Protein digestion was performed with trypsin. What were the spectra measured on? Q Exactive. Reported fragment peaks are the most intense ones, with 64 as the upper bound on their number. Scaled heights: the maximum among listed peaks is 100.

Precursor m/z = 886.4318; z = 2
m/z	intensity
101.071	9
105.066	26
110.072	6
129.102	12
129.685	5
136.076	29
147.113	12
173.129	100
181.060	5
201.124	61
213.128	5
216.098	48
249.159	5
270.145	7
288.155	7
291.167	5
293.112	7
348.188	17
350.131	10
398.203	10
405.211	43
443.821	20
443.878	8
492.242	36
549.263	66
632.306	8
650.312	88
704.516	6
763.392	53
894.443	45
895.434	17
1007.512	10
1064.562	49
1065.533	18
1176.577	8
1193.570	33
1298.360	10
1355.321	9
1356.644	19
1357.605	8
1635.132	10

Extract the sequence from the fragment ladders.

Precursor record: m/z 886.4318 | charge 2+ | neutral mass 1770.849 Da.

From a start of water plus a proton (19.018), the y ions read from the C-terminal end:
y1 147.113: +128.095 = K
y3 291.167: +144.054 = perhaps G + S (order unknown)
y4 348.188: +57.021 = G
y5 405.211: +57.023 = G
y6 492.242: +87.031 = S
y7 549.263: +57.021 = G
y8 650.312: +101.049 = T
y9 763.392: +113.080 = L/I
y10 894.443: +131.051 = M
y11 1007.512: +113.069 = L/I
y13 1193.570: +186.058 = perhaps A + D, or E + G (order unknown)
y14 1356.644: +163.074 = Y
Mass difference, last y ion to MH+: 415.21 = residues not identified by this step

b ions in order from the N-terminus, measured from a proton (1.007):
b2 201.124: +200.117 = perhaps L/I + S, or T + V (order unknown)
b3 288.155: +87.031 = S

b 288.155 plus y 1356.644 differs from the neutral mass plus two protons by 128.06 = Q

The steps fix <200.117>SQY<186.058>LMLTGSGG<144.054>K, where a mass stands for residues that they leave open. Each L may be isoleucine.

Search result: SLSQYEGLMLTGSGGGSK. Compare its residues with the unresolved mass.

SL accounts for the 200.117 gap (calc. 200.116).
EG accounts for the 186.058 gap (calc. 186.064).
GS accounts for the 144.054 gap (calc. 144.053).
Peptide mass: 1770.846 Da (calculated).

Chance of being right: 99%
Assignments: y1 = 147.11 | y3 = 291.17 | y4 = 348.19 | y5 = 405.21 | y6 = 492.24 | y7 = 549.26 | y8 = 650.31 | y9 = 763.39 | y10 = 894.44 | y11 = 1007.51 | y12 = 1064.56 | y13 = 1193.57 | y14 = 1356.64 | b2 = 201.12 | b3 = 288.16 | y1-18 = 129.10 | y8-18 = 632.31 | y13-17 = 1176.58 | b3-18 = 270.15 | b4-18 = 398.20 | a2 = 173.13 | int(SQ) = 216.10 | int(YE) = 293.11 | imm. Q = 101.07 | imm. Y = 136.08